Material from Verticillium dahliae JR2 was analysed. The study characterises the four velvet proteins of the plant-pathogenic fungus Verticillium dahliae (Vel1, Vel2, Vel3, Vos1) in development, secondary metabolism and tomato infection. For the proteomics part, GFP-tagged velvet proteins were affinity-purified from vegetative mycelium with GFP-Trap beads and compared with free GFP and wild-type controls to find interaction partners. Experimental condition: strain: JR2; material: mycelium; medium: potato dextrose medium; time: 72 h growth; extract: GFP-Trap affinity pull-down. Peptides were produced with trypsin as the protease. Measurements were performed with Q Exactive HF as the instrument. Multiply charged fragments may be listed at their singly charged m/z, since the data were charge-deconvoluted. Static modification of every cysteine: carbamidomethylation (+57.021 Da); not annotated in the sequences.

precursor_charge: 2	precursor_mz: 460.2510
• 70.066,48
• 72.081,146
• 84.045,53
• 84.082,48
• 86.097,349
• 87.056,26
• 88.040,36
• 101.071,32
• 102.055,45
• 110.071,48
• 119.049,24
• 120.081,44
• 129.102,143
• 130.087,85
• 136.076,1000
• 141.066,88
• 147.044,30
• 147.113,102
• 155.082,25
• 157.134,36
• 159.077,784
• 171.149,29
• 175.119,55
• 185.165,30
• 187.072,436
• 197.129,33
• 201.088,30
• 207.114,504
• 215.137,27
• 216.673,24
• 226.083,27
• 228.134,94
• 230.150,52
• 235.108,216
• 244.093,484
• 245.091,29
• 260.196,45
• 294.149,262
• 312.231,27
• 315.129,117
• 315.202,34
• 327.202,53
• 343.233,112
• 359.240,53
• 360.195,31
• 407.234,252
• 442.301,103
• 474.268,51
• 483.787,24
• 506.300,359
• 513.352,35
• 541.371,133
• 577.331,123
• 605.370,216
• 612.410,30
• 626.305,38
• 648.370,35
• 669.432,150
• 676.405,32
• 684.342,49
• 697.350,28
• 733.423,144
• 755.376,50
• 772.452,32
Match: DAGAVVIM[+15.9949]K
How sure: 0.99
Alternatives: none close
Modifications: oxidation on M8 | Explained intensity: 62% | Cleavages seen: 7 of 8 | From protein: HAD-superfamily hydrolase (BJF96_g6066, A0A2J8D7C1) | Organism: Verticillium dahliae | Observed mass: 918.487 Da | Order taken from the database: D1-A2
Peak annotations: 159.077 is a2; 244.093 is b3; 187.072 is b2; 506.300 is y4; 86.097 is L/I immonium; 294.149 is y2; 407.234 is y3; 605.370 is y5; 669.432 is y7-CH4SO; 72.081 is V immonium; 733.423 is y7; 129.102 is y1-H2O; 541.371 is y5-CH4SO; 315.129 is b4; 343.233 is y3-CH4SO; 442.301 is y4-CH4SO; 147.113 is y1; 228.134 is int GAV; 130.087 is y1-NH3; 327.202 is int GAVV; 230.150 is y2-CH4SO; 755.376 is b8-H2O; 84.082 is K-NH3 immonium; 88.040 is a1; 676.405 is y6; 360.195 is int VIM[+15.9949]; 612.410 is y6-CH4SO; 312.231 is int VVI; 226.083 is b3-H2O